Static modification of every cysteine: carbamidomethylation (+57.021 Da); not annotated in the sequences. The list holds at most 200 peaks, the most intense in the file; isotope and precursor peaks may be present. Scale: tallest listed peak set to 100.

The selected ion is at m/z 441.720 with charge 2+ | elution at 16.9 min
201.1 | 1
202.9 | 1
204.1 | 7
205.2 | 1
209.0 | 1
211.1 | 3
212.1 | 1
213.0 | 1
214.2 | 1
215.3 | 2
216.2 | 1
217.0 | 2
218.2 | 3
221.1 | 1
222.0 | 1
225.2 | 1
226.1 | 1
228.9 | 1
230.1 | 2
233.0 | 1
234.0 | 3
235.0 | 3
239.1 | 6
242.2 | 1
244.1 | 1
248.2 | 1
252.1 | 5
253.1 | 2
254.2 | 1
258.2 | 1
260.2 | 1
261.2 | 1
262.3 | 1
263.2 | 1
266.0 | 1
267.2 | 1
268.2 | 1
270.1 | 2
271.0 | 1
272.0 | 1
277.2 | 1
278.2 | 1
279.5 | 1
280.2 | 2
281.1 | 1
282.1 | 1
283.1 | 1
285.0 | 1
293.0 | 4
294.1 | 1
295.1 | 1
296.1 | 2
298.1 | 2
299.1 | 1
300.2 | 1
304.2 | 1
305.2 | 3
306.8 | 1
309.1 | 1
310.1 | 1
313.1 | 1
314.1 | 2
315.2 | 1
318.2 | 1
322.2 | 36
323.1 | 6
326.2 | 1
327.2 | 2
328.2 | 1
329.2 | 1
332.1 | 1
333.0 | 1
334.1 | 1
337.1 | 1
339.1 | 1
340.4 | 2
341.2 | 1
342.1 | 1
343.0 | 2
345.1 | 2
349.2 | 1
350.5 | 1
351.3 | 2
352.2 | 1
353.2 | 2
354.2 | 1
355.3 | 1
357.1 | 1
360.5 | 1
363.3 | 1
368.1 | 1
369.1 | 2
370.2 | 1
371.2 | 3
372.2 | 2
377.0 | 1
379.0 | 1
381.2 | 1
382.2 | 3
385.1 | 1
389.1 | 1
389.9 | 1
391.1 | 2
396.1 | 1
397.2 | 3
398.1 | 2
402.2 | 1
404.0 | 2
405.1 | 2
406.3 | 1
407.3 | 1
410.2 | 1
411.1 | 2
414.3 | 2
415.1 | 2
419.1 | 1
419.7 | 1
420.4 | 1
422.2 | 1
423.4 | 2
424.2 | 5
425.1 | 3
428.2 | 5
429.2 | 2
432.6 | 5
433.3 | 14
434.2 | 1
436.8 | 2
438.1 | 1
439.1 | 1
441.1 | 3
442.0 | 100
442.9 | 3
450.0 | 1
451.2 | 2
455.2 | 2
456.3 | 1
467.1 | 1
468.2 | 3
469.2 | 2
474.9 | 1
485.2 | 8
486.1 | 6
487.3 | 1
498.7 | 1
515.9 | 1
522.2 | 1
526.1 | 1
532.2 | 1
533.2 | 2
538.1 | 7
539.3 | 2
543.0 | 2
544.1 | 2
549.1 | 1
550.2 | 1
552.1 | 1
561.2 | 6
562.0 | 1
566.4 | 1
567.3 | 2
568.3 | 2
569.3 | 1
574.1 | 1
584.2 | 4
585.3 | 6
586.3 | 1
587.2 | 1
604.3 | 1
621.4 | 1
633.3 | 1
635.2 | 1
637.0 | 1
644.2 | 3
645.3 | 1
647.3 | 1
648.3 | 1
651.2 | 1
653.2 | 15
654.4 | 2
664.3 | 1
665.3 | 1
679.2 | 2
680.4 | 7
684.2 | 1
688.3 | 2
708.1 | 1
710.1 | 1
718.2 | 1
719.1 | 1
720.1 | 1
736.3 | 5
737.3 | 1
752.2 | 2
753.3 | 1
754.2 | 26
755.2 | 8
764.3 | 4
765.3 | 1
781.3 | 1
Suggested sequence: KTDTDFR, 98%
Modifications: none; Protein: Plipastatin synthase subunit E (ppsE, O31827); Protein positions: 919-925; Protein's organism: Bacillus subtilis; Residues whose order the peaks leave open: T4-D5, F6-R7
Peak annotations: {"322.2": "y2", "754.2": "y6", "653.2": "y5", "755.2": "y6 isotope", "538.1": "y4", "561.2": "b5", "428.2": "b4-H2O", "432.6": "prec-H2O(2+)", "345.1": "b3", "654.4": "y5 isotope", "429.2": "b4-H2O isotope", "539.3": "y4 isotope", "213.0": "b2-NH3", "562.0": "b5 isotope"}

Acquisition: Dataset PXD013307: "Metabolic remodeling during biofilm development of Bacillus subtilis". The sample originates from Bacillus subtilis subsp. subtilis NCIB 3610 = ATCC 6051 = DSM 10. Sample conditions: strain: NCIB 3610; material: pellicle biofilm cells; time: 28 h. The peptides come from proteins digested with trypsin. MS2 fragmentation method: HCD. Fragment m/z values are accurate only to about 0.5.